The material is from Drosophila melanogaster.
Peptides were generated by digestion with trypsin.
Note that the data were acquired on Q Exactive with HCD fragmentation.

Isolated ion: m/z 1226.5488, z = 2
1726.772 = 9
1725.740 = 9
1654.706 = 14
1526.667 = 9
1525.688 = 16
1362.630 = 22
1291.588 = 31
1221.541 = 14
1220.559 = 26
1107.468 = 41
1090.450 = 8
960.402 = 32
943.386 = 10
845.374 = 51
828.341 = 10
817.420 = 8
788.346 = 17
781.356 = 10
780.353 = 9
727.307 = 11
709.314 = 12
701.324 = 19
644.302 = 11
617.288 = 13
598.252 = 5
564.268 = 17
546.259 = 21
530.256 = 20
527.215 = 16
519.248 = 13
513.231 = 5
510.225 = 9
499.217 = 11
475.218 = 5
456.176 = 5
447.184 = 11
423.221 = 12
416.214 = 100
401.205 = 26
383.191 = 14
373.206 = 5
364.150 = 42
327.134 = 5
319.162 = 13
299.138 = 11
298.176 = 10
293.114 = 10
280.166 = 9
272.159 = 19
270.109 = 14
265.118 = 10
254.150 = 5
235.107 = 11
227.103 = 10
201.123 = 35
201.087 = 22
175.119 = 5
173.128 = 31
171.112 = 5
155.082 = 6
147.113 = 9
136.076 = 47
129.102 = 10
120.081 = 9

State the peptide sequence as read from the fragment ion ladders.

In neutral form, the 2+ precursor at m/z 1226.5488 has a mass of 2451.083 Da.

Take water plus a proton (19.018) as the start and read the y series from the C-terminus:
y1 147.113: +128.095 = K
y3 319.162: +172.049 = possibly D + G
y4 416.214: +97.052 = P
y5 530.256: +114.042 = N
y6 644.302: +114.046 = N
y7 701.324: +57.022 = G
y8 788.346: +87.022 = S
y9 845.374: +57.028 = G
y10 960.402: +115.028 = D
y11 1107.468: +147.066 = F
y12 1220.559: +113.091 = L/I
y13 1291.588: +71.029 = A
y14 1362.630: +71.042 = A
y15 1525.688: +163.058 = Y
Delta mass, final y ion to intact peptide (MH+): 926.40 = an open gap

b ions: N-terminus first, starting mass one proton (1.007):
b2 201.123: +200.116 = possibly L/I + S, or T + V
b3 272.159: +71.036 = A
b4 401.205: +129.046 = E
b5 564.268: +163.063 = Y

Given the precursor mass, the b ion at 564.268 and the y ion at 1525.688 break bonds that are 363.14 apart: an open gap

These steps get as far as [200.116]AEY[363.14]YAALFDGSGNNP[172.049]K, leaving the gaps open. Each L may be isoleucine.

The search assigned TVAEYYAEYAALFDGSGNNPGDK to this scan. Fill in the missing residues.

TV weighs 200.116, for the gap of 200.116.
YAE weighs 363.143, for the gap of 363.14.
GD weighs 172.048, for the gap of 172.049.
Calculated mass 2451.087 Da; observed 2451.083 Da.

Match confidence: secure, 99%
Peak assignments:
147.11	y1
319.16	y3
416.21	y4
530.26	y5
644.30	y6
701.32	y7
788.35	y8
845.37	y9
960.40	y10
1107.47	y11
1220.56	y12
1291.59	y13
1362.63	y14
1525.69	y15
1654.71	y16
1725.74	y17
201.12	b2
272.16	b3
401.21	b4
564.27	b5
129.10	y1-18
513.23	y5-17
828.34	y9-17
943.39	y10-17
1090.45	y11-17
254.15	b3-18
383.19	b4-18
546.26	b5-18
709.31	b6-18
780.35	b7-18
173.13	a2
373.21	a4
155.08	internal PG
171.11	internal VA
201.09	internal AE
235.11	internal YA
265.12	internal EY-28
270.11	internal PGD
293.11	internal EY
299.14	internal YY-28
327.13	internal YY
364.15	internal AEY
456.18	internal EYY
527.22	internal AEYY
120.08	F immonium
136.08	Y immonium